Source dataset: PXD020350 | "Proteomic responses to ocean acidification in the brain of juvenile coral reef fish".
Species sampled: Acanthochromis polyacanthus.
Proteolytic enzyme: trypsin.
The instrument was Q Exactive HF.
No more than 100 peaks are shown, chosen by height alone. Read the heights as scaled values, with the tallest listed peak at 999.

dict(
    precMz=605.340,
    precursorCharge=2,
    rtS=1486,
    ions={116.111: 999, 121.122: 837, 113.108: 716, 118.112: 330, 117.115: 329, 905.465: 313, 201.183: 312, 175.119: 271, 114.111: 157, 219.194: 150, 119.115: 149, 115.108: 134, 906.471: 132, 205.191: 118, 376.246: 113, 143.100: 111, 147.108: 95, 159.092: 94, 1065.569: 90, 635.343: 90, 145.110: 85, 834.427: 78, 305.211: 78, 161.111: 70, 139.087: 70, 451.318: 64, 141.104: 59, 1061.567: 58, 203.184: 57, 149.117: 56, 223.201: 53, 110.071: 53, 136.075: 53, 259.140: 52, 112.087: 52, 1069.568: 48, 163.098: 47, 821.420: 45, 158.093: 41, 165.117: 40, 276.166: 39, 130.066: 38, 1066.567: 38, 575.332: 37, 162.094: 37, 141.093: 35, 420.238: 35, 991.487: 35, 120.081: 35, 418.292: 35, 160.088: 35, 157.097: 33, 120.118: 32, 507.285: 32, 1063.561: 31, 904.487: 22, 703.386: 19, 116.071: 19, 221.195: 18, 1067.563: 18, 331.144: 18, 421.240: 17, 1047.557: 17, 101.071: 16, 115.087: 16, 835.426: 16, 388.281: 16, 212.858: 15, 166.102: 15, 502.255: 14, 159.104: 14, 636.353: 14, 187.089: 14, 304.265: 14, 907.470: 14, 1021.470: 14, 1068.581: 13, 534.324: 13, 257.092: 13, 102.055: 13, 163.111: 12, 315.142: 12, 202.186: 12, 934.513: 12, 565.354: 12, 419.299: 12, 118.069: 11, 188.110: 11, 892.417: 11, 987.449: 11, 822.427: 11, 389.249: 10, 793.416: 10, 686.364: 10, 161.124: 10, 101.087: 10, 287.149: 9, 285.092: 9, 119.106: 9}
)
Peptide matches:
1. [+304.2054]-AMQWITR, very strong
Mods: an iTRAQ 8-plex tag on the N-terminus
Calculated mass: 1208.6643 Da
Intensity explained: 61%
Backbone bonds with an ion: 6 of 6
Protein: Phosphofructokinase domain-containing protein (A0A3Q1G0C7)
Fragment annotation: 175.119 y1 | 276.166 y2 | 389.249 y3 | 575.332 y4 | 703.386 y5 | 834.427 y6 | 376.246 b1 | 507.285 b2 | 635.343 b3 | 821.420 b4 | 934.513 b5 | 158.093 y1-17 | 259.140 y2-17 | 686.364 y5-17 | 101.071 Imm-Q | 112.087 Imm-R-17 | 159.092 Imm-W | 305.211 cleaved tag | 113.108 reporter ion | 114.111 reporter ion | 115.108 reporter ion | 116.111 reporter ion | 117.115 reporter ion | 118.112 reporter ion | 119.106 reporter ion | 119.115 reporter ion | 120.118 reporter ion | 121.122 reporter ion | 822.427 b4 M+1 | 835.426 y6 M+1